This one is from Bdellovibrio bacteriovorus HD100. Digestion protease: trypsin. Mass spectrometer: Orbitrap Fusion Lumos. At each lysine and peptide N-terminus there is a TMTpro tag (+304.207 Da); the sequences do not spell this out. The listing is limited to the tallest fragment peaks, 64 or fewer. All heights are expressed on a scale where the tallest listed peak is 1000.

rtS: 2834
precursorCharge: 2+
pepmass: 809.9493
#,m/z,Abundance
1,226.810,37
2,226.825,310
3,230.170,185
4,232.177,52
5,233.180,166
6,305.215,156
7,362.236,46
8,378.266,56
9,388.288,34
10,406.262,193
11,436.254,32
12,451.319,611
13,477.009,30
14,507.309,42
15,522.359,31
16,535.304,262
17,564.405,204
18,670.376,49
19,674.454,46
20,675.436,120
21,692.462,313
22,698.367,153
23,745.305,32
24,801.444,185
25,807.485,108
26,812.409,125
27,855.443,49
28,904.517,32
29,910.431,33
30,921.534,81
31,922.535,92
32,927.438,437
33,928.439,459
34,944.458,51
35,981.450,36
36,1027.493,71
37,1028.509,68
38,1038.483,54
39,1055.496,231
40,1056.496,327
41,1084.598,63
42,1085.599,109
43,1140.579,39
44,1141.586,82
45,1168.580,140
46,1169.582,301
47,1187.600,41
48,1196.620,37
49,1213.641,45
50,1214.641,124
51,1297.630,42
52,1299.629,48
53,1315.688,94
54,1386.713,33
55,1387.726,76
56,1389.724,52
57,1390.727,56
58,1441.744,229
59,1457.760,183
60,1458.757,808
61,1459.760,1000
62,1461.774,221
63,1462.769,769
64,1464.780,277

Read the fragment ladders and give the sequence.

The neutral mass is 1617.884 Da for the 2+ precursor at m/z 809.9493.

y ladder from the C-terminus, baseline water + proton = 19.018:
y1 451.319: +432.301 = K(+304.21)
y2 564.405: +113.086 = L/I
y3 692.462: +128.057 = Q
y4 807.485: +115.023 = D
y5 921.534: +114.049 = N
y6 1084.598: +163.064 = Y
y7 1213.641: +129.043 = E
Gap from the last y ion to MH+: 405.25 = T with the terminal +304.21

b series, N-terminal residue first, counted from a proton (1.007):
b1 406.262: +405.255 = T with the terminal +304.21
b2 535.304: +129.042 = E
b3 698.367: +163.063 = Y
b4 812.409: +114.042 = N
b5 927.438: +115.029 = D
b6 1055.496: +128.058 = Q
b7 1168.580: +113.084 = L/I
Delta mass, final b ion to full peptide (MH+ minus water): 432.30 = K(+304.21)

The assignment is TEYNDQIK, and calculation gives its mass as 1617.886 Da. Note that the steps do not separate L from I.

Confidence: 99%
Peak annotations:
451.319 → y1+
564.405 → y2+
692.462 → y3+
807.485 → y4+
921.534 → y5+
1084.598 → y6+
1213.641 → y7+
406.262 → b1+
535.304 → b2+
698.367 → b3+
812.409 → b4+
927.438 → b5+
1055.496 → b6+
1168.580 → b7+
674.454 → y3-H2O+
675.436 → y3-NH3+
1196.620 → y7-NH3+
378.266 → a1+
507.309 → a2+
670.376 → a3+
1140.579 → a7+
801.444 → prec-NH3++
305.215 → tag ion
922.535 → y5+ M+1
928.439 → b5+ M+1